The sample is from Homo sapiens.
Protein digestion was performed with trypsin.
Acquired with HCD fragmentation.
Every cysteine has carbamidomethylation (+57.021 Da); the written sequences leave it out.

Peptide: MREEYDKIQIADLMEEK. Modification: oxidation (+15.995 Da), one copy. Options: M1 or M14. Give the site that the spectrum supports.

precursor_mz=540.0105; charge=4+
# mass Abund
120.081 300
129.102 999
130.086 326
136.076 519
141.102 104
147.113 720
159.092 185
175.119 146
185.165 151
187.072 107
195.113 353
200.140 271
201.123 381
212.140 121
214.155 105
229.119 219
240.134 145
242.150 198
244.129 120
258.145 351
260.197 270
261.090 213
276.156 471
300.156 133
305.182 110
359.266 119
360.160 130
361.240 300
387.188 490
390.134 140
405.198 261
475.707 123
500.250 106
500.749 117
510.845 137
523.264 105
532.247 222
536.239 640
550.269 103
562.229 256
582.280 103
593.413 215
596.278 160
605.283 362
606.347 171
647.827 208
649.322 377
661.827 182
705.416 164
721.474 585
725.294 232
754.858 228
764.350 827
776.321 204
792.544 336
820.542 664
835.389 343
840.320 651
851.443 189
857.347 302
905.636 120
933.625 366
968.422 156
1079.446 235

The residue carrying it is M1: M[Oxidation]REEYDKIQIADLMEEK. M1, not M14, is consistent with y4 at 536.239, y6 at 764.350 and b6 at 840.320.

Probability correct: 99%
Fragment annotation: 129.102: y1-H2O, 130.086: y1-NH3, 136.076: imm. Y, 147.113: y1, 187.072: int AD, 201.123: int DL-CO, 214.155: int IQ-CO, 229.119: int DL, 242.150: int IQ, 244.129: int DK, 258.145: y2-H2O, 261.090: int ME, 276.156: y2, 300.156: int IAD, 360.160: int DLM, 387.188: y3-H2O, 390.134: int MEE, 405.198: y3, 475.707: b7-H2O^2, 532.247: b8-H2O^2, 536.239: y4, 562.229: b4, 596.278: b9-H2O^2, 605.283: b9^2, 649.322: y5, 661.827: b10^2, 725.294: b5, 754.858: b12^2, 764.350: y6, 776.321: b6-CH4SO, 835.389: y7, 840.320: b6, 968.422: b7